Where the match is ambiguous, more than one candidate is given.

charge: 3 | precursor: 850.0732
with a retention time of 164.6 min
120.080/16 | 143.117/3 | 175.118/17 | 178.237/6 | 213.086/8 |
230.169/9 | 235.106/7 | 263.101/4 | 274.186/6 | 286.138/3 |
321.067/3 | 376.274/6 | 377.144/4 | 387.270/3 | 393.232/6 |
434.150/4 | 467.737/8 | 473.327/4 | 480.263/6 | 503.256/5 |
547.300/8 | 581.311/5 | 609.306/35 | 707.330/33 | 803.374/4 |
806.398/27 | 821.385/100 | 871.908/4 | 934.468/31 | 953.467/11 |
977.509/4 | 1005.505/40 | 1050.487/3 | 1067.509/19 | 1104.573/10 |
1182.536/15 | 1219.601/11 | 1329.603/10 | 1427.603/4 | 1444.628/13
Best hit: [+229.1629]-YSEPDLAVDFDNFVC[+57.0215]C[+57.0215]LVR (very high)
Elemental formula: C110[13C]4H171N26[15N]O35S2
Mass error: +0.0 ppm
Explained intensity: 93%
Cleavages seen: 17 of 18
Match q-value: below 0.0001
Protein: Calpain-1 catalytic subunit (IARS1, A0ABI7ZY33)
Position in protein: 751-769
Species: Felis catus
Measured neutral mass: 2547.198 Da
Residues the ladder does not order: P4-D5
Annotated peaks: 175.118 y1, 274.186 y2, 387.270 y3, 547.300 y4, 707.330 y5, 806.398 y6, 953.467 y7, 1067.509 y8, 1182.536 y9, 1329.603 y10, 1444.628 y11, 393.232 b1, 480.263 b2, 609.306 b3, 821.385 b5, 934.468 b6, 1005.505 b7, 1104.573 b8, 1219.601 b9, 1050.487 y8-NH3, 1427.603 y11-NH3, 803.374 b5-H2O, 581.311 a3, 977.509 a7, 213.086 int PD, 235.106 int DF-CO, 263.101 int DF, 286.138 int AVD, 321.067 int C[+57.0215]C[+57.0215], 377.144 int FDN, 434.150 int C[+57.0215]C[+57.0215]L, 120.080 imm F, 230.169 cleaved tag

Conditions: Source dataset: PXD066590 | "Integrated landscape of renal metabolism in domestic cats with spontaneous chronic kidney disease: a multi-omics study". The sample originates from Felis catus. Experimental condition: material: kidney cortex. Proteins were proteolysed with trypsin. The data come from Orbitrap Fusion Lumos.